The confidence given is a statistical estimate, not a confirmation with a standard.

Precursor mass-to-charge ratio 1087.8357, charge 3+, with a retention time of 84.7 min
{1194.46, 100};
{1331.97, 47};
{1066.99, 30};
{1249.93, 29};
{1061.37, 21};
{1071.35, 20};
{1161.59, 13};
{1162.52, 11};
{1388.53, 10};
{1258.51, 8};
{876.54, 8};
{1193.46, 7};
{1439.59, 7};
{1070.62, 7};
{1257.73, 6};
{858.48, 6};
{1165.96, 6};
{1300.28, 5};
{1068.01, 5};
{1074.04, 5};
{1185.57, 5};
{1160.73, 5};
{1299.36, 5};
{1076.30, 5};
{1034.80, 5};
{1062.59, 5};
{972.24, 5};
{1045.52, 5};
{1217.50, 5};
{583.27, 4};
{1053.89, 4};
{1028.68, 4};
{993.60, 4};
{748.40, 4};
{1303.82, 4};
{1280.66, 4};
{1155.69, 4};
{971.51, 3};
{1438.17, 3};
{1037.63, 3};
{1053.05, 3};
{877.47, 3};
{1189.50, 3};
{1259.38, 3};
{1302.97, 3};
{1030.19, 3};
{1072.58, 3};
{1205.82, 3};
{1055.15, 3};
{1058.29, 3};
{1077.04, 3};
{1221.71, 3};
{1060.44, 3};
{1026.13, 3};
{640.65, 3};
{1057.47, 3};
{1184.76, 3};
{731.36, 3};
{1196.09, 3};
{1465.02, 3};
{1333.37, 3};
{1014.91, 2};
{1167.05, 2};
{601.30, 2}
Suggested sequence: C[+57.0215]PETLFQPSFIGM[+15.9949]ESAGIH[+57.0215]ETTYNSIMK 15%; C[+57.0215]PETLFQPSFIGM[+15.9949]ESAGIHETTYNSIM[+57.0215]K 10%; C[+57.0215]PETLFQPSFIGM[+15.9949]ESAGIHE[+57.0215]TTYNSIMK 10%; anything else 65%
Too few site-determining ions to place the modification firmly.
Observed mass: 3260.485 Da
Labelled peaks, taking the likeliest candidate:
{1194.46, 100} b21-H2O^2;
{1331.97, 47} ?;
{1066.99, 30} ?;
{1249.93, 29} ?;
{1061.37, 21} ?;
{1071.35, 20} ?;
{1161.59, 13} ?;
{1162.52, 11} ?;
{1388.53, 10} ?;
{1258.51, 8} ?;
{876.54, 8} ?;
{1193.46, 7} ?;
{1439.59, 7} ?;
{1070.62, 7} ?;
{1257.73, 6} y22^2;
{858.48, 6} ?;
{1165.96, 6} ?;
{1300.28, 5} ?;
{1068.01, 5} ?;
{1074.04, 5} ?;
{1185.57, 5} ?;
{1160.73, 5} ?;
{1299.36, 5} ?;
{1076.30, 5} ?;
{1034.80, 5} ?;
{1062.59, 5} ?;
{972.24, 5} ?;
{1045.52, 5} ?;
{1217.50, 5} ?;
{583.27, 4} b5-H2O;
{1053.89, 4} ?;
{1028.68, 4} ?;
{993.60, 4} ?;
{748.40, 4} b6;
{1303.82, 4} ?;
{1280.66, 4} y10;
{1155.69, 4} ?;
{971.51, 3} y17^2;
{1438.17, 3} y25^2;
{1037.63, 3} ?;
{1053.05, 3} ?;
{877.47, 3} ?;
{1189.50, 3} b10-H2O;
{1259.38, 3} ?;
{1302.97, 3} ?;
{1030.19, 3} ?;
{1072.58, 3} ?;
{1205.82, 3} ?;
{1055.15, 3} ?;
{1058.29, 3} ?;
{1077.04, 3} ?;
{1221.71, 3} ?;
{1060.44, 3} b9;
{1026.13, 3} ?;
{640.65, 3} ?;
{1057.47, 3} ?;
{1184.76, 3} ?;
{731.36, 3} ?;
{1196.09, 3} ?;
{1465.02, 3} ?;
{1333.37, 3} ?;
{1014.91, 2} ?;
{1167.05, 2} ?;
{601.30, 2} b5

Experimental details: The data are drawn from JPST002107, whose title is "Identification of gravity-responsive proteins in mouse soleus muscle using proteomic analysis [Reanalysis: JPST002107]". The material is from Mus musculus. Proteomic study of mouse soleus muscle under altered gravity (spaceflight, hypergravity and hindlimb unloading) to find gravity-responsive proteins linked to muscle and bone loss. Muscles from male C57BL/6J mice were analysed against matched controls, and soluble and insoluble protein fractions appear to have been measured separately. Conditions of this sample: strain: C57BL/6J; material: soleus muscle; treatment: hindlimb unloading. The digest was prepared with trypsin. Note that the instrument was LTQ Orbitrap Elite. MS2 resolution: low (0.5 m/z tolerance).